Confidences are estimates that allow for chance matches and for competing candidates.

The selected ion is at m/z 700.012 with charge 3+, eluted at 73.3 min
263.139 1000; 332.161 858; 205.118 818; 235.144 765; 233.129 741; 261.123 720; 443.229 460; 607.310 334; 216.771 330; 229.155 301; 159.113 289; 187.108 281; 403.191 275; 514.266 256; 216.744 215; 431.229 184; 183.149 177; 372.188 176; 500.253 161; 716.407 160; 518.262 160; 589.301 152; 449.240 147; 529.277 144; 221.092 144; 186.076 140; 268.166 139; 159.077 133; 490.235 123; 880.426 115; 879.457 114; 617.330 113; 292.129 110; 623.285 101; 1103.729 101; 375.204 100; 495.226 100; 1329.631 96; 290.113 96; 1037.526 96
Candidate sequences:
- VYVSPLGYSAYGAYPYAASV: fairly high, 90%
Modifications: none
Intensity explained: 51%
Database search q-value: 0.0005
Source protein: Uncharacterized protein (HERILL_LOCUS4050, A0A7R8UHV2)
Protein's organism: Hermetia illucens
Precursor neutral mass: 2097.014 Da
Residues whose order the peaks leave open: V1-Y2, V3-S4, P5-G7, S9-A10, Y11-Y14, P15-A18, S19-V20
Peak assignments: b2+ at 263.14; internal AYP at 332.16; y2+ at 205.12; a2+ at 235.14; y6+ at 607.31; y2-H2O+ at 187.11; b4-H2O+ at 431.23; b7+ at 716.41; internal PLGYS at 518.26; y6-H2O+ at 589.30; b4+ at 449.24; internal PLG at 268.17; y9-H2O+ at 880.43; b8+ at 879.46; internal AYG at 292.13; internal AYPY at 495.23; b10+ at 1037.53

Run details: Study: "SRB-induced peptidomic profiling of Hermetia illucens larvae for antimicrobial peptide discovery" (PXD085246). The sample is from Hermetia illucens. Sample details: material: whole larvae; time: fifth-instar larvae, 24 h after challenge; treatment: untreated control; extract: 8 M urea lysate, ultrafiltration filtrate (peptides). Was there a digestion step? No, the peptides were measured without protease treatment. How were the spectra acquired? On Q Exactive HF-X, using HCD.